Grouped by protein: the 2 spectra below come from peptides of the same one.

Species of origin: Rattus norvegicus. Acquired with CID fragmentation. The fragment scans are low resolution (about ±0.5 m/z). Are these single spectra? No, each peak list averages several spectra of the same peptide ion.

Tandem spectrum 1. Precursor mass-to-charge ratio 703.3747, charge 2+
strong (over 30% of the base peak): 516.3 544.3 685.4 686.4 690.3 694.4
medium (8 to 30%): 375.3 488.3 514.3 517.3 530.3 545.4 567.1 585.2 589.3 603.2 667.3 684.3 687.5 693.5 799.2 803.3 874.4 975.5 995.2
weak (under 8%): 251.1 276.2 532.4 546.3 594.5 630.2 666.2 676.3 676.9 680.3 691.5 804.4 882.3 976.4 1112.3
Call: EATETALTTLVEK, 0.99
Fragment annotation: [(276.2, "y2"), (375.3, "y3"), (488.3, "y4"), (589.3, "y5"), (690.3, "y6"), (803.3, "y7"), (874.4, "y8"), (975.5, "y9"), (603.2, "b6"), (594.5, "y11-H2O²⁺"), (514.3, "b5-H2O"), (585.2, "b6-H2O"), (694.4, "p-H2O²⁺"), (804.4, "y7 13C"), (976.4, "y9 13C")]

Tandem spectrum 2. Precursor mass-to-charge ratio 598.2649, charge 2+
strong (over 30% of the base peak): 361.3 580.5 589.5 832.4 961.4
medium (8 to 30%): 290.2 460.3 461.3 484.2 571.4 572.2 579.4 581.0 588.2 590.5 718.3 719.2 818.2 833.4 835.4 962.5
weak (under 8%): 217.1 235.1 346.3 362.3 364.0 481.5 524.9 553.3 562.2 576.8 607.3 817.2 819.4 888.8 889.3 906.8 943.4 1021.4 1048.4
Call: FSENEEVADR, 0.99
Fragment annotation: [(290.2, "y2"), (361.3, "y3"), (460.3, "y4"), (832.4, "y7"), (961.4, "y8"), (481.5, "y8²⁺"), (1048.4, "y9"), (524.9, "y9²⁺"), (235.1, "b2"), (607.3, "b5"), (835.4, "b7"), (1021.4, "b9"), (571.4, "y5-H2O"), (943.4, "y8-H2O"), (217.1, "b2-H2O"), (346.3, "b3-H2O"), (889.3, "b8-NH3"), (718.3, "y6 or b6-H2O"), (589.5, "p-H2O²⁺"), (362.3, "y3 13C"), (833.4, "y7 13C"), (962.5, "y8 13C")]

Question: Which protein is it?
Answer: Sarcoplasmic/endoplasmic reticulum calcium ATPase 1 (Atp2a1, Q64578).

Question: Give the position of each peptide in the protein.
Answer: EATETALTTLVEK (439-451), FSENEEVADR (642-651).

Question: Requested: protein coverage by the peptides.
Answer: 23/994 residues (2%).